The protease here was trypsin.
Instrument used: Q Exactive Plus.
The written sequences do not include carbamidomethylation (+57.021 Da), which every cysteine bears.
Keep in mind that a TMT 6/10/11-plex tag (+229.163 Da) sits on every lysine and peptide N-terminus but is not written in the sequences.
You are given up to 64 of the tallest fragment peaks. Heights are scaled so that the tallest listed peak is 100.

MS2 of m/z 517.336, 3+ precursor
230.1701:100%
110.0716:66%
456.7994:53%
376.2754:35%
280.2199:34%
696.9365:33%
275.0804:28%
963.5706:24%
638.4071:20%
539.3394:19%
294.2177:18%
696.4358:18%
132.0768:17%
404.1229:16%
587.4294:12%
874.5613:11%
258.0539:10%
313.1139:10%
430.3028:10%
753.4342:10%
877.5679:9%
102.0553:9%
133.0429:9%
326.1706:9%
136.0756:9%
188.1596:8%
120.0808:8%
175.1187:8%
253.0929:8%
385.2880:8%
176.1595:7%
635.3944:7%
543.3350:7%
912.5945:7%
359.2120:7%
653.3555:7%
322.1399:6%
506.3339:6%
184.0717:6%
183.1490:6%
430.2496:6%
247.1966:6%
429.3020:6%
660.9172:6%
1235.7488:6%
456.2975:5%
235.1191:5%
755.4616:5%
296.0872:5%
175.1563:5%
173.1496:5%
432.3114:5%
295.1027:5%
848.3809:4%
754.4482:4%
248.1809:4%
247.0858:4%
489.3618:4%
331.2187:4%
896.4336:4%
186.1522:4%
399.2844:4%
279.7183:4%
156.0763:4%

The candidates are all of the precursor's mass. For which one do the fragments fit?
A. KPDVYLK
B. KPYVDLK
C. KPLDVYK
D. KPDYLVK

Candidate C, KPLDVYK. Series b and y, matched ions: 5 for A, 5 for B, 11 for C and 4 for D.

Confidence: 0.99
Annotated peaks: 136.08 (Imm-Y), 230.17 (cleaved tag), 294.22 (b1²⁺), 326.17 (internal PLD), 376.28 (y1), 399.28 (b3²⁺), 456.80 (b4²⁺), 506.33 (b5²⁺), 539.34 (y2), 587.43 (b1), 638.41 (y3), 753.43 (y4), 912.59 (b4), 963.57 (y6)